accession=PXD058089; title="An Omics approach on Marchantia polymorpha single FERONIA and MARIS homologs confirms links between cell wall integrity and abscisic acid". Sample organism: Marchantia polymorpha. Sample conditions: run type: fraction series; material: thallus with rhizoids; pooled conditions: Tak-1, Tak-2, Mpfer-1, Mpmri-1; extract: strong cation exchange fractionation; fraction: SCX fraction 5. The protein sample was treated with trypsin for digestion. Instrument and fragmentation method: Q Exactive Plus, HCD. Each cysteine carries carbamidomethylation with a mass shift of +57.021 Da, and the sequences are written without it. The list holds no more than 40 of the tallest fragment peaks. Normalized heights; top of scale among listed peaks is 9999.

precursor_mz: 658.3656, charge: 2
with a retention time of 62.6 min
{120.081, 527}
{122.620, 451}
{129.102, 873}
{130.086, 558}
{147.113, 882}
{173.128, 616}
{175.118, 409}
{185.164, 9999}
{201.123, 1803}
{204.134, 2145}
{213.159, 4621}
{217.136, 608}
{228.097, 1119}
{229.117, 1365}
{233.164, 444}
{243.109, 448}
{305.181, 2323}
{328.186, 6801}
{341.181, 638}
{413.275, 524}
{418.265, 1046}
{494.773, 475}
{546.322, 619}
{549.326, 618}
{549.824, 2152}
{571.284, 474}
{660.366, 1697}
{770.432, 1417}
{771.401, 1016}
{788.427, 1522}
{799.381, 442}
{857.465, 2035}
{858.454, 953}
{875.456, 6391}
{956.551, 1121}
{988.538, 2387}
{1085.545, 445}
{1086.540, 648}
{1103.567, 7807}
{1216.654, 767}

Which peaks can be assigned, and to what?
147.113 = y1 +K, 204.134 = y2 +G, 305.181 = y3 +T, 418.265 = y4 +L, 546.322 = y5 +Q, 660.366 = y6 +N, 788.427 = y7 +Q, 875.456 = y8 +S, 988.538 = y9 +L, 494.773 = y9 2+, 1103.567 = y10 +D, 1216.654 = y11 +L, 213.159 = b2 +VL, 328.186 = b3 +D, 129.102 = y1-H2O, 130.086 = y1-NH3, 771.401 = y7-NH3, 1086.540 = y10-NH3, 185.164 = a2, 173.128 = int. LS-CO, 201.123 = int. LS, 229.117 = int. LD, 243.109 = int. QN

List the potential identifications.
VLDLSQNQLTGK [99%]

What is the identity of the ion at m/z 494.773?
m/z 494.773 corresponds to y9 2+, i.e. the last 9 residues (LSQNQLTGK), charge 2+.

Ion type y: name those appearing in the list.
y1, y2, y3, y4, y5, y6, y7, y8, y9, y10 and y11.

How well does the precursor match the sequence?
Against the calculated m/z of 658.3644, the error is +1.8 ppm.

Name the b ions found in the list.
b2 and b3.